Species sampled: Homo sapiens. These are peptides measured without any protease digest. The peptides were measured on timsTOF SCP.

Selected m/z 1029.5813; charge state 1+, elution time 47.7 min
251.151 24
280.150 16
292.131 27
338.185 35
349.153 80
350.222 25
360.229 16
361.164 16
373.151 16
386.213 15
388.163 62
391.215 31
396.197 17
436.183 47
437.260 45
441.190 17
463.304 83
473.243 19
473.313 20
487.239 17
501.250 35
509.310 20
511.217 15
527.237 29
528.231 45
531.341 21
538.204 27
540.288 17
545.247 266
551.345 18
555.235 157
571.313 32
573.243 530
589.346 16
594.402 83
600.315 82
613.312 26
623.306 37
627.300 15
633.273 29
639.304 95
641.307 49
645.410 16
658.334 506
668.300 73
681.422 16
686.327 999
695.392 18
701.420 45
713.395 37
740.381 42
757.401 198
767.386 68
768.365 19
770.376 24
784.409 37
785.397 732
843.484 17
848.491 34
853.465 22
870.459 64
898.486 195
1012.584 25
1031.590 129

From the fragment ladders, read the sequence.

The neutral mass of the precursor (m/z 1029.5813, 1+) is 1028.574 Da.

Beginning at a proton (1.007), read the b ions from the N-terminus:
b ion 349.153: +348.146 = an unresolved gap
b ion 436.183: +87.030 = S
b ion 573.243: +137.060 = H
b ion 686.327: +113.084 = L/I
b ion 785.397: +99.070 = V
b ion 898.486: +113.089 = L/I
What is left from the last b ion to MH+ less water: 113.08 = L/I

These singly charged ions give only part of the sequence: [348.146]SHLVLL. Each L may be isoleucine.

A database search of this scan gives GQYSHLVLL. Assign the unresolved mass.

- GQY: calculated 348.143, observed 348.146
Total: 1028.565 Da calculated, 1028.574 Da from the precursor.

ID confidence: 99%
Ion assignments: 251.151 is int(HL), 292.131 is int(QY), 338.185 is int(SHL), 349.153 is b(3), 350.222 is int(HLV), 388.163 is int(YSH), 436.183 is b(4), 463.304 is int(HLVL), 501.250 is int(YSHL), 545.247 is a(5), 555.235 is b(5)-H2O, 573.243 is b(5), 594.402 is y(5), 658.334 is a(6), 681.422 is y(6), 686.327 is b(6), 757.401 is a(7), 767.386 is b(7)-H2O, 768.365 is b(7)-NH3, 785.397 is b(7), 898.486 is b(8)